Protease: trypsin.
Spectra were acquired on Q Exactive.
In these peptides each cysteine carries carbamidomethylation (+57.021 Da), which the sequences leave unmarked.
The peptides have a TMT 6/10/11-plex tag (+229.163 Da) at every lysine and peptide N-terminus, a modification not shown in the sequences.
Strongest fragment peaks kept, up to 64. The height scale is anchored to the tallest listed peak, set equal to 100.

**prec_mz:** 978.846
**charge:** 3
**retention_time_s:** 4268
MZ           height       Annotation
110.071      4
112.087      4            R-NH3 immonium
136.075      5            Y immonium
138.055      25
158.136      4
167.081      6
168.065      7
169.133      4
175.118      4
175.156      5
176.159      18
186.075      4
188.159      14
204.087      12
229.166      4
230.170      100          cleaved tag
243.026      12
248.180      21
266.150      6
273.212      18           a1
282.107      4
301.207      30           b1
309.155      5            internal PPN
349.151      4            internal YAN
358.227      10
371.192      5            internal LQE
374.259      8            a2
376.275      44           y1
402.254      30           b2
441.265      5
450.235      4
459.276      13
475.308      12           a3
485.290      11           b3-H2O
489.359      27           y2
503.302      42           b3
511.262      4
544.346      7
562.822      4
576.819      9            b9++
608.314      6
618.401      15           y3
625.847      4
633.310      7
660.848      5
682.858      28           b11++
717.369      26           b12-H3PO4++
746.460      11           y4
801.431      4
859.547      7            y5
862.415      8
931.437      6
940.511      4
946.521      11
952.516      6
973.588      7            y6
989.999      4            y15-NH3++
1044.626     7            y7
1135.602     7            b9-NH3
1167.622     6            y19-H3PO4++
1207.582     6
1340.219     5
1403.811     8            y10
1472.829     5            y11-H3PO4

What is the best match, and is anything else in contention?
{"ATTPPNQGRPDS[Phospho]PVYANLQELK": "high"}

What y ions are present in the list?
y1, y2, y3, y4, y5, y6, y7 and y10.

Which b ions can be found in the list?
b1, b2, b3, b9 and b11.